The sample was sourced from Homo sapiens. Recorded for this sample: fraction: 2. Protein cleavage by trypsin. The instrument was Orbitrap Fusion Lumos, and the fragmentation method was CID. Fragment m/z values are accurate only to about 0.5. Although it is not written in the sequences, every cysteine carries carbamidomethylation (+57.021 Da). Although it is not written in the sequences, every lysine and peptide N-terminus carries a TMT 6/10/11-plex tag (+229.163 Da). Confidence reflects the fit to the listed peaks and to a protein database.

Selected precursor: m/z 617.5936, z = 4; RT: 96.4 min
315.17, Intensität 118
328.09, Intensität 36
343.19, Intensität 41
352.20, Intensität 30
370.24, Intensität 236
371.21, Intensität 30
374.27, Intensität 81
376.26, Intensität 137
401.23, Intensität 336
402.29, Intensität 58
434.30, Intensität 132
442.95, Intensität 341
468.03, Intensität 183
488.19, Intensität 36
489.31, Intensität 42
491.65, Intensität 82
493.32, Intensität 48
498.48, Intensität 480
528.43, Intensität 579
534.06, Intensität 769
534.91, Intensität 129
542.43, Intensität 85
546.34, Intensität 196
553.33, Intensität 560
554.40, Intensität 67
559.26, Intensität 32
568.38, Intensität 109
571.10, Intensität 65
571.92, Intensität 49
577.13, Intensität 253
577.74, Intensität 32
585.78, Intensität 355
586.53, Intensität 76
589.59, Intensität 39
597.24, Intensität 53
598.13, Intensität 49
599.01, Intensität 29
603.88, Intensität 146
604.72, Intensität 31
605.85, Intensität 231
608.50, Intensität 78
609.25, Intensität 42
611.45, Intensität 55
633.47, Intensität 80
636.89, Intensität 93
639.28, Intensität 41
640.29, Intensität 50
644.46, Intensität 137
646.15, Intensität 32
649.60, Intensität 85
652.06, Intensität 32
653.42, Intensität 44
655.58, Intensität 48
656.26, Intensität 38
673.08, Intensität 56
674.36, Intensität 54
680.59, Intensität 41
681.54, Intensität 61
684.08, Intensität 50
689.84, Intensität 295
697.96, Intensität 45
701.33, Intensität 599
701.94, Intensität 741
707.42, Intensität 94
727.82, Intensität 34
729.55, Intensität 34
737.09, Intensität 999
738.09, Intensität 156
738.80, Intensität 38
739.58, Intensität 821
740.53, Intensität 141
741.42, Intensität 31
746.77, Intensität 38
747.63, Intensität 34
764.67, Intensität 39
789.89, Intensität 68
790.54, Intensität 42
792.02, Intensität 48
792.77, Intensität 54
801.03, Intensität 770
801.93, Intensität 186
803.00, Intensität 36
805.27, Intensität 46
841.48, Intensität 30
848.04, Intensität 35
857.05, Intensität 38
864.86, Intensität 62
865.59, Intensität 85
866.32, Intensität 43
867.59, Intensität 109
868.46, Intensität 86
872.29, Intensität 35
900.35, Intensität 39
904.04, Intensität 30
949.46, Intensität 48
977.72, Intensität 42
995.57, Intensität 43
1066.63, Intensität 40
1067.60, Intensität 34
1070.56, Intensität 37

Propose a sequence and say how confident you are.
LPLWQQACADPSKIPER
Confidence in the match: 99%

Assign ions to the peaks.
401.23 [y3], 585.78 [y8++], 701.33 [y10++], 468.03 [y10+++], 737.09 [y11++], 491.65 [y11+++], 801.03 [y12++], 343.19 [b1], 553.33 [b3], 739.58 [b4], 867.59 [b5], 995.57 [b6], 498.48 [b6++], 1066.63 [b7], 649.60 [b9++], 315.17 [a1], 528.43 [y7++ or y12-H2O+++], 577.13 [y13+++ or y8-H2O++], 402.29 [y3 13C], 554.40 [b3 13C], 740.53 [b4 13C], 1067.60 [b7 13C]

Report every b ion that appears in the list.
b1, b3, b4, b5, b6, b7 and b9.